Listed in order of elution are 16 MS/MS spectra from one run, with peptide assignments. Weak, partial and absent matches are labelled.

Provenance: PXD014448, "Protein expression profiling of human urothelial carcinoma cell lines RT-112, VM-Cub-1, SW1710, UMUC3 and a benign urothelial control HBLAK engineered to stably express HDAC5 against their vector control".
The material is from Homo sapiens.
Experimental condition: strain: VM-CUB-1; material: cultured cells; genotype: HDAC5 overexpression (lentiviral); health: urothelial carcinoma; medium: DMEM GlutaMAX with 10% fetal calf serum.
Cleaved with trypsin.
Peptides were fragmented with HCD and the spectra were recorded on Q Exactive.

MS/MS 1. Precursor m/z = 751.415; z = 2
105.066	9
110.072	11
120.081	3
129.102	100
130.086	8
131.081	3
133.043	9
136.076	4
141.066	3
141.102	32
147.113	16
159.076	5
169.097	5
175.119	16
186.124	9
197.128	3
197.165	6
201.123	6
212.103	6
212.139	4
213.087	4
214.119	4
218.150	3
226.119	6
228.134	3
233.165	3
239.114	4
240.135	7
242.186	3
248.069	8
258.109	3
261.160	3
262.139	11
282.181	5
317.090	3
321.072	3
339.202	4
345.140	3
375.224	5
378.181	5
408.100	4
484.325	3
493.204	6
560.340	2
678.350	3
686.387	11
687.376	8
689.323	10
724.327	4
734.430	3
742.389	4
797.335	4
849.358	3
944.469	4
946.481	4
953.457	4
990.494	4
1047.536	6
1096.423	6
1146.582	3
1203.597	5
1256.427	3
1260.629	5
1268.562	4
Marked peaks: y(1) = 147.113; y(2) = 262.139; y(3) = 375.224; y(4) = 560.340; y(7) = 946.481; y(8) = 1047.536; y(9) = 1146.582; y(10) = 1260.629; y(11) 2+ = 687.376; b(2) = 242.186; b(11) 2+ = 678.350; y(1)-H2O = 129.102; y(1)-NH3 = 130.086; b(3)-NH3 = 339.202
Top candidate: KLNVTEQEK(cam)IDK [75%]

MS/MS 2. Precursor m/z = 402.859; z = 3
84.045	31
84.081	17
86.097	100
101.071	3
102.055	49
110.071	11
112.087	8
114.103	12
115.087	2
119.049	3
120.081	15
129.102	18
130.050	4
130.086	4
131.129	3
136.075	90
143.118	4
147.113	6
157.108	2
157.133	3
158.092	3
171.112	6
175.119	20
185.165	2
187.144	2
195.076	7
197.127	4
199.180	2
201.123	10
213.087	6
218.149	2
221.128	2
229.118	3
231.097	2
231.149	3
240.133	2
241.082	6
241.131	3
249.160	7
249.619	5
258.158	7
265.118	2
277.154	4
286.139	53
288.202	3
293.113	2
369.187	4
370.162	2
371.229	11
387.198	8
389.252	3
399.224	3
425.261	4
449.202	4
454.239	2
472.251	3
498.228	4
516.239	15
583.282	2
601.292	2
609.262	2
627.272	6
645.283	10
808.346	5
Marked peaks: y(1) = 147.113; b(4) = 516.239; b(5) = 645.283; y(1)-H2O = 129.102; y(1)-NH3 = 130.086; b(2)-H2O = 240.133; b(3)-NH3 = 370.162; b(4)-H2O = 498.228; b(5)-H2O = 627.272; a(1) = 102.055; imm(E-H2O) = 84.045; imm(K-NH3) = 84.081; imm(R-NH3) = 112.087
Top candidate: EKEEEEREK with an M+1 precursor [20%] or EEEEKEKER with an M+1 precursor [5%]

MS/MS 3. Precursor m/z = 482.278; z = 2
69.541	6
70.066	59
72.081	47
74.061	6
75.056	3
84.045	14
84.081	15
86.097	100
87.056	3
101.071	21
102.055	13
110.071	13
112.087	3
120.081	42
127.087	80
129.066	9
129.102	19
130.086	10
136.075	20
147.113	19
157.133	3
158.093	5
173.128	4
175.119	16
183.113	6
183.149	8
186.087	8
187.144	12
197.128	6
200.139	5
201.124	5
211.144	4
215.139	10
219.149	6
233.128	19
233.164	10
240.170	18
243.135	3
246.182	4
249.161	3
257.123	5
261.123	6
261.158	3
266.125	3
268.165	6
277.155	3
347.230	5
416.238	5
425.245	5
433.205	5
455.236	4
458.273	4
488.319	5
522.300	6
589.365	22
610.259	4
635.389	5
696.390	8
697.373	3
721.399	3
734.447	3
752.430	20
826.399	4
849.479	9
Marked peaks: y(1) = 147.113; y(2) = 246.182; y(3) = 347.230; y(6) = 696.390; b(2) = 268.165; y(1)-H2O = 129.102; y(1)-NH3 = 130.086; y(4)-NH3 2+ = 215.139; a(1) = 127.087; a(2) = 240.170; int. VT-CO = 173.128; int. VT-H2O = 183.113; int. VT = 201.124; int. LY-CO = 249.161; int. LY = 277.155; imm(P) = 70.066; imm(V) = 72.081; imm(T) = 74.061; imm(K-NH3) = 84.081; imm(L/I) = 86.097; imm(Y) = 136.075
Top candidate: (cam)-PLYSVTVK [35%]

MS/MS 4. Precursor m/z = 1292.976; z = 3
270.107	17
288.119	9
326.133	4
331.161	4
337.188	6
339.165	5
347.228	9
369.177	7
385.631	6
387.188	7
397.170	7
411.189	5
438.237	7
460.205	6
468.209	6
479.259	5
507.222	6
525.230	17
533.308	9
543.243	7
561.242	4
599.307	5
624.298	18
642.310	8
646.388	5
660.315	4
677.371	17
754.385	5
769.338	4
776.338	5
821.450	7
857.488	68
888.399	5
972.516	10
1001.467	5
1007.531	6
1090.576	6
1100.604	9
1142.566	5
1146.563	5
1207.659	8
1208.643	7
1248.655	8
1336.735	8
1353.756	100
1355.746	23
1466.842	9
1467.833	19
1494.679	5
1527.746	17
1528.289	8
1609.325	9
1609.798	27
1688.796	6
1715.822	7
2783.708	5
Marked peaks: y(3) = 347.228; y(4) = 533.308; y(5) = 646.388; y(7) = 857.488; y(8) = 972.516; y(9) = 1100.604; y(12) = 1353.756; y(12) 2+ = 677.371; y(13) = 1466.842; y(22) 2+ = 1248.655; y(28) 2+ = 1527.746; y(29) 2+ = 1609.325; b(4) = 331.161; b(5) = 460.205; b(6) = 561.242; b(7) = 660.315; y(12)-NH3 = 1336.735; b(6)-H2O = 543.243; b(7)-H2O = 642.310; int. GET-H2O = 270.107; int. GET = 288.119; int. VGET = 387.188
Top candidate: SSVGETVYGGSDELSDDITQQQ(deam)LLPGVKDPNLWTVK [30%] or SSVGETVYGGSDELSDDITQQ(deam)QLLPGVKDPNLWTVK [30%] or SSVGETVYGGSDELSDDITQ(deam)QQLLPGVKDPNLWTVK [25%]

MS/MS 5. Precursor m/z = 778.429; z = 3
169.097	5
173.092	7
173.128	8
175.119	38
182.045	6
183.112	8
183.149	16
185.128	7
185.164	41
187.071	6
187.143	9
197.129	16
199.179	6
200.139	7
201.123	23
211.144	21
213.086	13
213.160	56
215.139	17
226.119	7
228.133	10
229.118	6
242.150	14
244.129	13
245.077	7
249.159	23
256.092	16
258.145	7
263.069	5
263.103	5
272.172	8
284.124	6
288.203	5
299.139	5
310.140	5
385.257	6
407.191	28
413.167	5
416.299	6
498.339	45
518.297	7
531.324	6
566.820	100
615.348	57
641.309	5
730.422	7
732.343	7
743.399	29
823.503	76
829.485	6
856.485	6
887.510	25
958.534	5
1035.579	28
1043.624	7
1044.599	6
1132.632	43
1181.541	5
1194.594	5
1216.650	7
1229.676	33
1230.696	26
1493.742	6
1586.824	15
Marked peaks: y(1) = 175.119; y(2) = 288.203; y(3) = 385.257; y(4) = 498.339; y(7) = 823.503; y(9) = 1035.579; y(9) 2+ = 518.297; y(10) = 1132.632; y(10) 2+ = 566.820; y(11) = 1229.676; y(11) 2+ = 615.348; b(2)-H2O = 245.077; int. LP-CO = 183.149; int. LV-CO = 185.164; int. LD-CO = 201.123; int. LP = 211.144; int. PD = 213.086; int. LV = 213.160; int. LD = 229.118; int. PPD = 310.140; int. PPPD = 407.191
Top candidate: MMETERLVLPPPDPLDLPLR with an M+1 precursor [90%]
Share of listed intensity explained: 62%
Residues the ladder does not order: M1-L9, P12-D13, P14-D16

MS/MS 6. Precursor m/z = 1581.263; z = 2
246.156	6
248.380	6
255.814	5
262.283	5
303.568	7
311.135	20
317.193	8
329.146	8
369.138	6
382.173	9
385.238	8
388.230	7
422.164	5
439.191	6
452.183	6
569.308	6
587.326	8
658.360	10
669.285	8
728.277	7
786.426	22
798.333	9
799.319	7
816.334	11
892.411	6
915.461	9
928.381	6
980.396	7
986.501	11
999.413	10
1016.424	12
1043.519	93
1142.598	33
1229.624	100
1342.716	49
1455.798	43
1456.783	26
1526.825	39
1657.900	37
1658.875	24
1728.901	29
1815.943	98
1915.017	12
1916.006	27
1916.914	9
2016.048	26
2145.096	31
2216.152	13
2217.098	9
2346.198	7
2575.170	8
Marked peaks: y(2) = 246.156; y(3) = 317.193; y(4) = 388.230; y(6) = 587.326; y(7) = 658.360; y(8) = 786.426; y(9) = 915.461; y(10) = 986.501; y(11) = 1043.519; y(12) = 1142.598; y(13) = 1229.624; y(14) = 1342.716; y(15) = 1455.798; y(16) = 1526.825; y(17) = 1657.900; y(18) = 1728.901; y(19) = 1815.943; y(20) = 1915.017; y(21) = 2016.048; y(22) = 2145.096; y(23) = 2216.152; b(3) = 329.146; b(8) = 816.334; b(10) = 1016.424; b(3)-H2O = 311.135; b(4)-H2O = 382.173; b(5)-H2O = 439.191; b(7)-H2O = 669.285; b(8)-H2O = 798.333; b(8)-NH3 = 799.319; y(20) isotope = 1916.006
Top candidate: EAQAGETEEAETVSAMALLSVGAEQAQAAAAR with an M+1 precursor [99%]
Share of listed intensity explained: 82%
Residues the ladder does not order: E1-Q3, A4-E8, Q27-A28, A31-R32

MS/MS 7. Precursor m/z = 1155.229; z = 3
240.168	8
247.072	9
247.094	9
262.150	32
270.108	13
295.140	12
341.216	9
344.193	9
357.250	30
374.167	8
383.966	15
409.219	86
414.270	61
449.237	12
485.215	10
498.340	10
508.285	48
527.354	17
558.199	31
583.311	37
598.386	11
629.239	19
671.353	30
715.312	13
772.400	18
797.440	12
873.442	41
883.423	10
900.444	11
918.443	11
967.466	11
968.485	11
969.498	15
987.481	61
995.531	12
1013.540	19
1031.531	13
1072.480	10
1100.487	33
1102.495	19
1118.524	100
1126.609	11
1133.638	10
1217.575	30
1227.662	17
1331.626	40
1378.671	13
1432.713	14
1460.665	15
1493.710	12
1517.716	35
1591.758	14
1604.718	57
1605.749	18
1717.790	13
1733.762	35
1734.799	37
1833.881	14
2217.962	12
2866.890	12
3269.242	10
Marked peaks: y(2) = 262.150; y(3) = 409.219; y(4) = 508.285; y(5) = 671.353; y(6) = 772.400; y(7) = 873.442; y(8) = 987.481; y(9) = 1118.524; y(10) = 1217.575; y(11) = 1331.626; y(12) = 1460.665; y(13) = 1517.716; y(14) = 1604.718; y(15) = 1733.762; y(20) = 2217.962; b(4) = 449.237; b(9) = 918.443; b(10) = 1031.531; y(20)-H2O 2+ = 1100.487; b(9)-H2O = 900.444; b(10)-H2O = 1013.540; b(11)-H2O = 1126.609; b(12)-H2O = 1227.662; int. PDG = 270.108; int. PAGC(cam)V = 485.215
Top candidate: LSFTPDGSLLLTPAGC(cam)VESGENVMNTTYVFSR with an M+1 precursor [99%]
Share of listed intensity explained: 58%
Residues the ladder does not order: L1-T4, P5-L9, L11-T12, P13-V17, S31-R32

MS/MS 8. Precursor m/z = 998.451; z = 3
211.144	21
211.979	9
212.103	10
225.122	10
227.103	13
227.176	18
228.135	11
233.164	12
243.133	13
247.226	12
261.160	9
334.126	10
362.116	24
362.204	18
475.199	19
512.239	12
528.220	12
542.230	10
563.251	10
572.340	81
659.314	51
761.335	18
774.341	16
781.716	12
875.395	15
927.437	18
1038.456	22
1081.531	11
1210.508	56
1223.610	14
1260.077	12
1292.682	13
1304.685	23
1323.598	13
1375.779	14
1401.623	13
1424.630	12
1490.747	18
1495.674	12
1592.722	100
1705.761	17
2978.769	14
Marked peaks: y(4) = 512.239; y(5) = 659.314; y(6) = 774.341; y(7) = 875.395; y(8) = 1038.456; y(10) = 1210.508; y(11) = 1323.598; y(12) = 1424.630; y(13) = 1495.674; y(14) = 1592.722; y(23) 2+ = 1260.077; b(3) = 362.116; b(4) = 475.199; b(7) = 761.335; b(13) = 1401.623; a(3) = 334.126; int. LP = 211.144; int. FI-CO = 233.164; int. FI = 261.160
Top candidate: C(pyrocam)AFISQASATMHLPATIGDYTDFYSSR [70%]

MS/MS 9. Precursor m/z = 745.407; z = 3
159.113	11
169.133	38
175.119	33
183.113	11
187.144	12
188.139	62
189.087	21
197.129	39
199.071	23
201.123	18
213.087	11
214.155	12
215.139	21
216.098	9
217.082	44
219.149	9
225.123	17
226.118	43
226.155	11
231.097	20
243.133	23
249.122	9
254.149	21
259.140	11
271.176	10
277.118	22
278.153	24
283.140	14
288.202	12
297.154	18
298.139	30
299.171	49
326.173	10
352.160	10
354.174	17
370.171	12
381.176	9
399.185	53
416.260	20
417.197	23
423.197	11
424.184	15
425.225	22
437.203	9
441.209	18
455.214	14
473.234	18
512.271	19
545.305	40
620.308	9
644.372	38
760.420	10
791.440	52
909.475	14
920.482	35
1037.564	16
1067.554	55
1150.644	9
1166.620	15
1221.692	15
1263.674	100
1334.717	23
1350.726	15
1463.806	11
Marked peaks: y(2) = 278.153; y(3) = 425.225; y(7) = 909.475; y(8) = 1037.564; y(9) = 1150.644; y(10) = 1221.692; y(11) = 1350.726; y(12) = 1463.806; b(2) = 299.171; a(2) = 271.176
Top candidate: (cam)-LQLETEIEALKEELLFMK [35%]

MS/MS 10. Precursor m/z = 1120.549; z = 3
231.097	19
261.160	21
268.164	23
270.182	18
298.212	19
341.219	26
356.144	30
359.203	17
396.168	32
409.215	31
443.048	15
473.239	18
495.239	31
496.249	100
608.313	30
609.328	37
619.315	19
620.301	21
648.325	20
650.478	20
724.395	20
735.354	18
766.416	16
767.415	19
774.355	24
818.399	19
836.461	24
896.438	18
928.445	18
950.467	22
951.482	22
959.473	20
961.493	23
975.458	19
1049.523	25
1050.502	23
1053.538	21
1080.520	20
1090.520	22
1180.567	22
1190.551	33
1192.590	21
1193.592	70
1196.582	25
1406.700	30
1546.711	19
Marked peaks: y(3) = 409.215; y(4) = 496.249; y(5) = 609.328; y(7) = 836.461; y(8) = 951.482; y(10) = 1193.592; y(12) = 1406.700; b(3) = 270.182; int. IIN = 341.219
Top candidate: GVIINDYIDTEMLLC(cam)AENVNQDNLLSYAR with an M+3 precursor [85%]
Share of listed intensity explained: 31%
Residues the ladder does not order: G1-I3, I4-E17, N18-V19, N20-Q21, N23-L24, Y27-R29

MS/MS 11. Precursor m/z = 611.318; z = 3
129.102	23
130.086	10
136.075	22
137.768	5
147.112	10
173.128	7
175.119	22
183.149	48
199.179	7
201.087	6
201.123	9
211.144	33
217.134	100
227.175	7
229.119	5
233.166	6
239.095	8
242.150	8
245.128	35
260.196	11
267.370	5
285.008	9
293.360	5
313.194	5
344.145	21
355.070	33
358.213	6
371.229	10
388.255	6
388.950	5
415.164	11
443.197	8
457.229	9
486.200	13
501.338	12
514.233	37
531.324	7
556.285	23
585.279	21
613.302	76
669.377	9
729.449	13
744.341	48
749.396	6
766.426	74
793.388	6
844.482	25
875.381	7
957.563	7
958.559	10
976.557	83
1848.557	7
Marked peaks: y(1) = 147.112; y(2) = 260.196; y(3) = 388.255; y(4) = 501.338; y(6) = 729.449; y(7) = 844.482; y(8) = 957.563; b(4) = 443.197; b(5) = 514.233; b(6) = 613.302; b(7) = 744.341; b(8) = 875.381; y(1)-H2O = 129.102; y(1)-NH3 = 130.086; y(3)-NH3 = 371.229; int. LDD = 344.145; int. LDDL = 457.229
Top candidate: M(ox)VVD(-h2o)AVMMLDDLLQLK [85%]
Share of listed intensity explained: 33%
Residues the ladder does not order: M1-D4, D11-L12

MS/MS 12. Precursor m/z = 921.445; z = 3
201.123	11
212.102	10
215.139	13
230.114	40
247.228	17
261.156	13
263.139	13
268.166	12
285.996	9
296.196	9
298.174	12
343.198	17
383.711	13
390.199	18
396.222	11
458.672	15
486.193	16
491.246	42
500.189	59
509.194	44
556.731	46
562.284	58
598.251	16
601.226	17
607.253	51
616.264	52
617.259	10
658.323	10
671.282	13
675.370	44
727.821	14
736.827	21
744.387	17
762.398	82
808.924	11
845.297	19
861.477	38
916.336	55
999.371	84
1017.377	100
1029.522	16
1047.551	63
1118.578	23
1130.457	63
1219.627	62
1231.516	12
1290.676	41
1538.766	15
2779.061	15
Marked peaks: y(4) = 390.199; y(5) = 491.246; y(6) = 562.284; y(7) = 675.370; y(8) = 762.398; y(9) = 861.477; y(10) = 1047.551; y(11) = 1118.578; y(12) = 1219.627; y(13) = 1290.676; b(4) = 486.193; b(5) = 601.226; b(7) = 845.297; b(8) = 916.336; b(9) = 1017.377; b(10) = 1130.457; b(11) = 1231.516; y(8)-H2O = 744.387; y(10)-H2O = 1029.522; b(2)-CH4SO = 212.102; b(9)-H2O = 999.371; int. SL = 201.123; int. TL = 215.139; int. TQ = 230.114; int. LTQ = 343.198
Top candidate: M(ox)QD(-h2o)LDEDATLTQLATAWVSLATGGEK [55%] or M(ox)QDLD(-h2o)EDATLTQLATAWVSLATGGEK [25%] or M(ox)QDLDED(-h2o)ATLTQLATAWVSLATGGEK [5%]

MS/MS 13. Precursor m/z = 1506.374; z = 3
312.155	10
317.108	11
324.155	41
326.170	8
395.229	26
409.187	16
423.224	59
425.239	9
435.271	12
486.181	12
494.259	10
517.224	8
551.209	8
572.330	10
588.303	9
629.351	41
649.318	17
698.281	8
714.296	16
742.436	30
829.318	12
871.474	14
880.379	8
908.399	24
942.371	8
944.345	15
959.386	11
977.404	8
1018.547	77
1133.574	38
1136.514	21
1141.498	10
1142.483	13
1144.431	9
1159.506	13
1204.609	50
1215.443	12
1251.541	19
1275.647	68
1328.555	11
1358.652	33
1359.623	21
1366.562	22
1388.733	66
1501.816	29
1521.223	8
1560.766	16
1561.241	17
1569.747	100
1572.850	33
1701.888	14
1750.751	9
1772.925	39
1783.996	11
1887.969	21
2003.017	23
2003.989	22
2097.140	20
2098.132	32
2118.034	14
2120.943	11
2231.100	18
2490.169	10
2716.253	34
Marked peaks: y(3) = 435.271; y(4) = 572.330; y(5) = 629.351; y(6) = 742.436; y(7) = 871.474; y(8) = 1018.547; y(9) = 1133.574; y(10) = 1204.609; y(11) = 1275.647; y(12) = 1388.733; y(13) = 1501.816; y(14) = 1572.850; y(15) = 1701.888; y(16) = 1772.925; y(17) = 1887.969; y(20) = 2231.100; y(23) = 2490.169; y(25) = 2716.253; y(25) 2+ = 1358.652; y(28) 2+ = 1521.223; y(29) 2+ = 1569.747; b(5) = 517.224; b(10) = 1159.506; y(29)-NH3 2+ = 1561.241; b(8)-H2O = 880.379; b(10)-H2O = 1141.498; b(10)-NH3 = 1142.483; int. SND = 317.108; int. PPE = 324.155; int. PEV = 326.170; int. FFN = 409.187; int. PPEV = 423.224; int. PESGD = 486.181; int. PPEVPE = 649.318
Top candidate: TVSNDSFFNFFAPPEVPESGDLDDDAEAILAADFEIGHFLR with an M+2 precursor [90%]
Share of listed intensity explained: 69%
Residues the ladder does not order: T1-D5, S6-F10, F11-A12, P14-V16, P17-E18, S19-D21, L22-D24, F39-R41

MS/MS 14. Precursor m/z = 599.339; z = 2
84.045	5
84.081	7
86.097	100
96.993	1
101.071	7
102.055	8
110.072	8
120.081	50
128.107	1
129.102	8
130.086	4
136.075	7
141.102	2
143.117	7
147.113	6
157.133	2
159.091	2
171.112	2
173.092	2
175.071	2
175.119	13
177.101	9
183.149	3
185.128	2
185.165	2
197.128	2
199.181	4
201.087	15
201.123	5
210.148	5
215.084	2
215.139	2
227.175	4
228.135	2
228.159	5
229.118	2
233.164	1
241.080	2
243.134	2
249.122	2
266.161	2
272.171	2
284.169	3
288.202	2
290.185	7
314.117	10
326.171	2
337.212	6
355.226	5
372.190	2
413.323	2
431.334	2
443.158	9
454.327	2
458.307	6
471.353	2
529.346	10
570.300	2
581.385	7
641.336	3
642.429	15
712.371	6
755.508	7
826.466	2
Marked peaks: y(1) = 175.119; y(2) = 288.202; y(4) = 458.307; y(5) = 529.346; y(6) = 642.429; y(7) = 755.508; b(3) = 314.117; b(4) = 443.158; a(2) = 215.084; int. VA-CO = 143.117; int. IA-CO = 157.133; int. VA = 171.112; int. AE-CO = 173.092; int. IA = 185.128; int. II-CO = 199.181; int. AE = 201.087; int. EI-CO = 215.139; int. II = 227.175; int. EI = 243.134; imm(E-H2O) = 84.045; imm(L/I) = 86.097; imm(E) = 102.055
Top candidate: C(pyrocam)VAEIIAGLIR [70%]

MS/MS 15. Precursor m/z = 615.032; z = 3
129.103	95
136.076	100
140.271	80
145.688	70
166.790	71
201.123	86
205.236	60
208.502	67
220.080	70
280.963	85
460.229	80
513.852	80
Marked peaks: y(1)-H2O = 129.103
Top candidate: KPRVHRPRSPILEEK with an M+1 precursor [30%]

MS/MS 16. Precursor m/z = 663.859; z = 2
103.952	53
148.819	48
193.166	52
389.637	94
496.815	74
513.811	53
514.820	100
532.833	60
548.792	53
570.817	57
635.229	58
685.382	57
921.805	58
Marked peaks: y(6) = 685.382
Top candidate: APRC(cam)RELPAQK with an M+1 precursor [60%]